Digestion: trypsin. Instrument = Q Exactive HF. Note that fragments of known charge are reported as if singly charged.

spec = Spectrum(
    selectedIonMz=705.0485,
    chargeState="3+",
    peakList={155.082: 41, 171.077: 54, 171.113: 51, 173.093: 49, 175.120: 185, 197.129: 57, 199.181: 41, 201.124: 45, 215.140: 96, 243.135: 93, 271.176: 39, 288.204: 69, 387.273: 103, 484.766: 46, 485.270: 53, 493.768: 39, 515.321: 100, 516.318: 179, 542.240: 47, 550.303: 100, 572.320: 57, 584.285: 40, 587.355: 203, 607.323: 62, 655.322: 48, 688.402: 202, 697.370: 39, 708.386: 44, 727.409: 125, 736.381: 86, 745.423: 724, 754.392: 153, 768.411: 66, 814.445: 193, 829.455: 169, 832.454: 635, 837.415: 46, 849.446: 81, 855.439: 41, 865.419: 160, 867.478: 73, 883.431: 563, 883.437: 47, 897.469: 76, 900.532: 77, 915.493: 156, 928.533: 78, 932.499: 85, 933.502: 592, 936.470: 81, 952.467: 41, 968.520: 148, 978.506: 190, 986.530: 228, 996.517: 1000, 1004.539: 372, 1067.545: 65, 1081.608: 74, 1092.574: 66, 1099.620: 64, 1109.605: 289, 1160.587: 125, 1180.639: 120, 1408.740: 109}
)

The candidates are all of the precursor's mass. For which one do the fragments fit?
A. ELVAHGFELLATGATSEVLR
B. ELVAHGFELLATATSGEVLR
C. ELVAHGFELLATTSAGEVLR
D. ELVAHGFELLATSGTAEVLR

Which one? D, ELVAHGFELLATSGTAEVLR. Count the b and y ions that match: 15 for A, 15 for B, 15 for C and 18 for D.

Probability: 99%
Annotated peaks:
| m/z | ion |
|---|---|
| 155.082 | internal-AT-H2O |
| 171.113 | internal-VA |
| 173.093 | internal-AT |
| 175.120 | y1 |
| 215.140 | a2 |
| 243.135 | b2 |
| 271.176 | y2-NH3 |
| 288.204 | y2 |
| 387.273 | y3 |
| 493.768 | y10-H2O++ |
| 516.318 | y4 |
| 550.303 | b5 |
| 587.355 | y5 |
| 607.323 | b6 |
| 688.402 | y6 |
| 727.409 | y7-H2O |
| 736.381 | b7-H2O |
| 745.423 | y7 |
| 754.392 | b7 |
| 814.445 | y8-H2O |
| 832.454 | y8 |
| 855.439 | a8 |
| 865.419 | b8-H2O |
| 883.431 | b8 |
| 915.493 | y9-H2O |
| 933.502 | y9 |
| 968.520 | a9 |
| 978.506 | b9-H2O |
| 986.530 | y10-H2O |
| 996.517 | b9 |
| 1004.539 | y10 |
| 1081.608 | a10 |
| 1099.620 | y11-H2O |
| 1109.605 | b10 |
| 1180.639 | b11 |